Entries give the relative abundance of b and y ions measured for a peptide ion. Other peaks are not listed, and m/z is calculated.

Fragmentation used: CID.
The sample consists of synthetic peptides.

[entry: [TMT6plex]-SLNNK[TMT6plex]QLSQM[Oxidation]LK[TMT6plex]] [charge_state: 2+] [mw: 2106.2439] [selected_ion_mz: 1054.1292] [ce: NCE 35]
1791.056, 7 "y11"; 1731.983, 47 "b11"; 1677.972, 13 "y10"; 1618.899, 20 "b10"; 1563.929, 7 "y9"
1471.863, 53 "b9"; 1449.886, 13 "y8"; 1343.805, 53 "b8"; 1256.773, 100 "b7"; 1143.689, 73 "b6"
1092.628, 27 "y7"; 1015.630, 80 "b5"; 964.570, 53 "y6"; 896.032, 40 "y11(2+)"; 866.495, 53 "b11(2+)"
851.486, 67 "y5"; 839.490, 27 "y10(2+)"; 809.953, 27 "b10(2+)"; 782.468, 20 "y9(2+)"; 764.454, 20 "y4"
736.435, 27 "b9(2+)"; 725.447, 13 "y8(2+)"; 672.406, 7 "b8(2+)"; 658.372, 20 "b4"; 636.395, 20 "y3"
628.890, 13 "b7(2+)"; 572.348, 60 "b6(2+)"; 544.329, 20 "b3"; 489.360, 40 "y2"; 430.286, 13 "b2"
376.276, 60 "y1"

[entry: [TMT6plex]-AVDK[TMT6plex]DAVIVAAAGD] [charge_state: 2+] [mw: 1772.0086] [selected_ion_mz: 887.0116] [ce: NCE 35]
1369.846, 3 "b9"; 1270.777, 4 "b8"; 1258.720, 5 "y11"; 1157.693, 6 "b7"; 1058.625, 2 "b6"
987.588, 8 "b5"; 872.561, 2 "b4"; 820.493, 43 "b13(2+)"; 791.982, 57 "b12(2+)"; 786.436, 3 "y9"
756.464, 100 "b11(2+)"; 736.912, 2 "y13(2+)"; 720.945, 82 "b10(2+)"; 715.398, 4 "y8"; 687.377, 2 "y12(2+)"
685.426, 62 "b9(2+)"; 635.892, 40 "b8(2+)"; 616.330, 2 "y7"; 579.350, 22 "b7(2+)"; 515.303, 9 "b3"
503.246, 1 "y6"; 400.276, 2 "b2"; 301.207, 2 "b1"

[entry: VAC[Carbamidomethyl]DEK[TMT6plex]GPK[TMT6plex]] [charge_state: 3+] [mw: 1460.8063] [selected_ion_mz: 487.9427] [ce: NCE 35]
681.876, 21 "y8(2+)"; 646.358, 74 "y7(2+)"; 575.213, 9 "b5"; 566.342, 98 "y6(2+)"; 543.776, 4 "b8(2+)"
530.350, 100 "y3"; 508.829, 47 "y5(2+)"; 495.250, 13 "b7(2+)"; 473.328, 79 "y2"; 466.739, 83 "b6(2+)"
446.170, 21 "b4"; 444.308, 87 "y4(2+)"; 376.276, 19 "y1"; 331.143, 17 "b3"; 237.168, 8 "y2(2+)"
171.113, 6 "b2"

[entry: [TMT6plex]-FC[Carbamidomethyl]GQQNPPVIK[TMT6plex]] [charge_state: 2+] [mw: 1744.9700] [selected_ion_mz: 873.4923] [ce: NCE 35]
1370.709, 19 "b10"; 1369.746, 5 "y10"; 1257.625, 11 "b9"; 1209.715, 5 "y9"; 1152.694, 1 "y8"
1061.504, 6 "b7"; 1024.635, 4 "y7"; 964.451, 90 "b6"; 896.577, 12 "y6"; 850.408, 24 "b5"
782.534, 100 "y5"; 722.349, 15 "b4"; 685.481, 21 "y4"; 594.291, 5 "b3"; 588.428, 5 "y3"
537.269, 7 "b2"; 489.360, 20 "y2"; 377.239, 12 "b1"; 376.276, 28 "y1"

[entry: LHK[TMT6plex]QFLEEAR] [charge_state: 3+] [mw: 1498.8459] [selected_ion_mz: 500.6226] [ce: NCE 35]
892.452, 4 "y7"; 764.394, 5 "y6"; 663.374, 6 "b9(2+)"; 627.856, 22 "b8(2+)"; 625.359, 49 "y8(2+)"
617.325, 17 "y5"; 608.408, 2 "b3"; 563.335, 4 "b7(2+)"; 446.730, 100 "y7(2+)"; 442.271, 22 "b5(2+)"
382.701, 1 "y6(2+)"; 375.199, 2 "y3"; 368.737, 9 "b4(2+)"; 309.166, 1 "y5(2+)"; 304.708, 13 "b3(2+)"
252.624, 2 "y4(2+)"; 251.150, 12 "b2"; 246.156, 12 "y2"; 175.119, 6 "y1"

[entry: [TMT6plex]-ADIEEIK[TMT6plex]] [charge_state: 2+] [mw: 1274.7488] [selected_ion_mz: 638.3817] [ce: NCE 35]
975.556, 24 "y6"; 900.488, 28 "b6"; 860.529, 82 "y5"; 787.404, 51 "b5"; 747.445, 34 "y4"
658.361, 30 "b4"; 618.402, 32 "y3"; 529.318, 21 "b3"; 489.360, 44 "y2"; 488.282, 3 "y6(2+)"
416.234, 100 "b2"; 376.276, 33 "y1"; 301.207, 10 "b1"

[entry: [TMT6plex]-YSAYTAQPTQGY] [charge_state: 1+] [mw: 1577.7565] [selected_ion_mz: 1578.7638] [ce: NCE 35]
1397.690, 10 "b11"; 1340.668, 18 "b10"; 1212.610, 6 "b9"; 1111.562, 2 "b8"; 1028.468, 1 "y9"
1014.509, 100 "b7"; 886.451, 23 "b6"; 815.414, 16 "b5"; 714.366, 14 "b4"; 693.320, 1 "y6"
565.262, 3 "y5"; 551.303, 6 "b3"; 480.266, 3 "b2"

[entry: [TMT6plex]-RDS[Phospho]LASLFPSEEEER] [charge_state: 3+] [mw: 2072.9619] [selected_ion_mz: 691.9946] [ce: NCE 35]
1293.596, 2 "y11"; 1222.559, 10 "y10"; 1199.602, 3 "b8"; 1135.527, 8 "y9"; 1052.534, 2 "b7"
1022.443, 35 "y8"; 950.432, 4 "b14(2+)"; 885.911, 5 "b13(2+)"; 875.374, 100 "y7"; 852.418, 3 "b5"
844.856, 1 "y14(2+)"; 821.390, 4 "b12(2+)"; 781.381, 1 "b4"; 778.321, 8 "y6"; 756.868, 3 "b11(2+)"
668.297, 9 "b3"; 648.831, 5 "b9(2+)"; 647.302, 4 "y11(2+)"; 600.305, 74 "b8(2+)"; 562.247, 3 "y4"
526.771, 5 "b7(2+)"; 511.725, 8 "y8(2+)"; 501.298, 5 "b2"; 470.229, 5 "b6(2+)"; 438.191, 12 "y7(2+)"
433.204, 2 "y3"; 426.713, 39 "b5(2+)"; 391.194, 2 "b4(2+)"; 386.271, 2 "b1"; 334.652, 3 "b3(2+)"
304.162, 5 "y2"; 251.153, 4 "b2(2+)"

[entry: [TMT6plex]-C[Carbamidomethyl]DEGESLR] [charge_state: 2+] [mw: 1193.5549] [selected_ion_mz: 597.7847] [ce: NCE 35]
1020.451, 39 "b7"; 907.366, 51 "b6"; 820.334, 96 "b5"; 805.369, 2 "y7"; 691.292, 26 "b4"
690.342, 23 "y6"; 634.270, 67 "b3"; 561.299, 100 "y5"; 505.228, 48 "b2"; 504.278, 30 "y4"
403.188, 2 "y7(2+)"; 375.235, 77 "y3"; 345.674, 19 "y6(2+)"; 288.203, 5 "y2"; 281.153, 2 "y5(2+)"
252.642, 2 "y4(2+)"; 175.119, 23 "y1"

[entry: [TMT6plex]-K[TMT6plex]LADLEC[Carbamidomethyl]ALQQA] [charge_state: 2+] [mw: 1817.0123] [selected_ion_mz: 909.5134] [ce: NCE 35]
1600.913, 6 "b10"; 1472.855, 20 "b9"; 1359.771, 11 "b8"; 1288.734, 4 "b7"; 1128.703, 15 "b6"
999.660, 6 "b5"; 932.451, 3 "y8"; 886.576, 19 "b4"; 864.990, 37 "b11(2+)"; 800.960, 100 "b10(2+)"
771.549, 5 "b3"; 736.931, 56 "b9(2+)"; 700.512, 4 "b2"; 690.324, 2 "y6"; 680.389, 53 "b8(2+)"
644.870, 22 "b7(2+)"; 587.428, 7 "b1"; 564.855, 5 "b6(2+)"; 346.172, 1 "y3"

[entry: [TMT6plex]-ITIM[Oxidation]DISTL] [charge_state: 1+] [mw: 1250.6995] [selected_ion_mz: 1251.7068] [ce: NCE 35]
1120.612, 49 "b8"; 1019.564, 48 "b7"; 932.532, 85 "b6"; 909.460, 1 "y8"; 819.448, 100 "b5"
704.421, 12 "b4"; 557.386, 23 "b3"; 444.302, 11 "b2"

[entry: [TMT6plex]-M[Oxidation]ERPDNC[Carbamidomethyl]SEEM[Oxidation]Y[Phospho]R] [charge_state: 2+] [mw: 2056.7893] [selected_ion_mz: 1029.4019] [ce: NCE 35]
1640.655, 1 "b11"; 1552.556, 5 "y11"; 1493.620, 6 "b10"; 1396.454, 13 "y10"; 1364.577, 9 "b9"
1299.402, 3 "y9"; 1235.535, 2 "b8"; 1184.375, 72 "y8"; 1148.503, 1 "b7"; 1070.332, 2 "y7"
988.472, 87 "b6"; 942.346, 2 "b12(2+)"; 910.301, 6 "y6"; 874.429, 100 "b5"; 823.269, 1 "y5"
776.781, 4 "y11(2+)"; 759.402, 1 "b4"; 694.227, 3 "y4"; 662.349, 8 "b3"; 565.184, 4 "y3"
506.248, 6 "b2"; 418.149, 1 "y2"